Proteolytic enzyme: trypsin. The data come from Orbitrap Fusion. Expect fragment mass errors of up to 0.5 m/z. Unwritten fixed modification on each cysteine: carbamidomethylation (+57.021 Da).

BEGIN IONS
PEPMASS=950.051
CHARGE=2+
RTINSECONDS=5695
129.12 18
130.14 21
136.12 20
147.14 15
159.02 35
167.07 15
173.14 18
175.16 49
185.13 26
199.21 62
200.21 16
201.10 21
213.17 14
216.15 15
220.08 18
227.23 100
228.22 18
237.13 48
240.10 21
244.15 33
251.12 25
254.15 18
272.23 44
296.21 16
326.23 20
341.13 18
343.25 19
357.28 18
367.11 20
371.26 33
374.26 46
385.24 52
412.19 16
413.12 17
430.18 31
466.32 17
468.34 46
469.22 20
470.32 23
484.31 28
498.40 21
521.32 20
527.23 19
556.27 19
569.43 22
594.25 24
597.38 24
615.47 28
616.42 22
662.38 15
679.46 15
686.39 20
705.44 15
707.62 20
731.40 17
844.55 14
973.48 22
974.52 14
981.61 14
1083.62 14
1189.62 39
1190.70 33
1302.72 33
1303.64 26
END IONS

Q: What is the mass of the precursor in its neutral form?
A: 1898.087 Da, where the mass equals 2 times (m/z − 1.00728).

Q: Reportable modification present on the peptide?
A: Modifications to report: none.

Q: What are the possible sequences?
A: ILVTGIITDSSIAFHIAK
Certainty: confident, 99%

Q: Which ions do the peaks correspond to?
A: y1-H2O 129.12 | y1-NH3 130.14 | y1 147.14 | a2 199.21 | y2-NH3 201.10 | b2 227.23 | b3 326.23 | b5-H2O 466.32 | y4 468.34 | y4 iso1 469.22 | b5 484.31 | a6 569.43 | b6 597.38 | y5 615.47 | y6 686.39 | y9 973.48 | y9 iso1 974.52 | y11 1189.62 | y11 iso1 1190.70 | y12 1302.72 | y12 iso1 1303.64